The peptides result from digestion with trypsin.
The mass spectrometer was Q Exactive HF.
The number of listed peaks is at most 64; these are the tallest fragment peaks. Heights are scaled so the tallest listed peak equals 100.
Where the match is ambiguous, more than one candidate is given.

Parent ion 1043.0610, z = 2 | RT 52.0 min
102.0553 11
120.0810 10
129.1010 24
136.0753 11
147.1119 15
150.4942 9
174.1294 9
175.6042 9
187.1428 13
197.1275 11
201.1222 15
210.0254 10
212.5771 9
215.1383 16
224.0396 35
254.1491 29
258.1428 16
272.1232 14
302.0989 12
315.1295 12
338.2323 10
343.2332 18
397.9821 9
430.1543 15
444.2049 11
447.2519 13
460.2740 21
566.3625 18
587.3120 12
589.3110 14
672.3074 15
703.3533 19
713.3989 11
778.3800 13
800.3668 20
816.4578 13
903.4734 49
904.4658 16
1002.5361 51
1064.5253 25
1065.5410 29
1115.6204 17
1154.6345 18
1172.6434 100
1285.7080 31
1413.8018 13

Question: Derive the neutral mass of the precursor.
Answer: That works out to 2084.107 Da: (m/z − 1.00728) × 2.

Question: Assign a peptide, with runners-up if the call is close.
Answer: LTGVDGEQIGIVSLNEALEK (near certain)

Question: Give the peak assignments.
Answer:
| m/z | ion |
|---|---|
| 102.06 | immonium E |
| 129.10 | y1-18 |
| 147.11 | y1 |
| 187.14 | a2 |
| 197.13 | b2-18 |
| 201.12 | int(SL) |
| 215.14 | b2 |
| 254.15 | b3-18 |
| 258.14 | y2-18 |
| 272.12 | int(GVD) |
| 315.13 | int(GEQ) |
| 430.15 | int(DGEQ) |
| 444.20 | int(SLNE) |
| 460.27 | y4 |
| 589.31 | y5 |
| 672.31 | b7 |
| 703.35 | y6 |
| 800.37 | b8 |
| 816.46 | y7 |
| 903.47 | y8 |
| 1002.54 | y9 |
| 1065.54 | b11-18 |
| 1115.62 | y10 |
| 1154.63 | y11-18 |
| 1172.64 | y11 |
| 1285.71 | y12 |
| 1413.80 | y13 |

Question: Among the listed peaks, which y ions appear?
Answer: y1, y4, y5, y6, y7, y8, y9, y10, y11, y12 and y13.